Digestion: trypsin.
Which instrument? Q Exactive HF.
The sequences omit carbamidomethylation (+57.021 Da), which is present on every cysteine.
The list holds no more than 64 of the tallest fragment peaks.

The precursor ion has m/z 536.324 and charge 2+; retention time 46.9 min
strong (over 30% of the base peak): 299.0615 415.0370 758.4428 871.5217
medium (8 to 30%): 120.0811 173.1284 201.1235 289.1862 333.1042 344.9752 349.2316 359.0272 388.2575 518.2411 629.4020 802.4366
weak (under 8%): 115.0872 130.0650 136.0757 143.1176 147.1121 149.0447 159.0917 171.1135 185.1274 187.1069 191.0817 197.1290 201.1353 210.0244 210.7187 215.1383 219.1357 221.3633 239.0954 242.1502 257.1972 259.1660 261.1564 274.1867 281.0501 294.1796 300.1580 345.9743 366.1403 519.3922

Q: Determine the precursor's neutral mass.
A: 1070.633 Da, i.e. (m/z − 1.00728) × 2.

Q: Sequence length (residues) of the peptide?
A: Length: 11 residues.

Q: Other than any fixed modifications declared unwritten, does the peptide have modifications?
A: No modification to report.

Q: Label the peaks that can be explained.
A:
| m/z | ion |
|---|---|
| 147.1121 | y1 |
| 173.1284 | a2 |
| 201.1235 | b2 |
| 242.1502 | int. GLA |
| 289.1862 | y3 |
| 300.1580 | int. LEG |
| 388.2575 | y4 |
| 629.4020 | y7 |
| 758.4428 | y8 |
| 871.5217 | y9 |

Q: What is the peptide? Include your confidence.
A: SILEGLAVAAK
Estimated probability: 0.99

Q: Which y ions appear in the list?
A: y1, y3, y4, y7, y8 and y9.

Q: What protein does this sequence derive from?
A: Exportin-T (CHLRE_12g496200v5, A0A2K3D3L2), residues 412 to 422.

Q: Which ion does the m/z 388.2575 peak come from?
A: m/z 388.2575 is identified as y4, representing the last 4 residues (VAAK), charge 1+.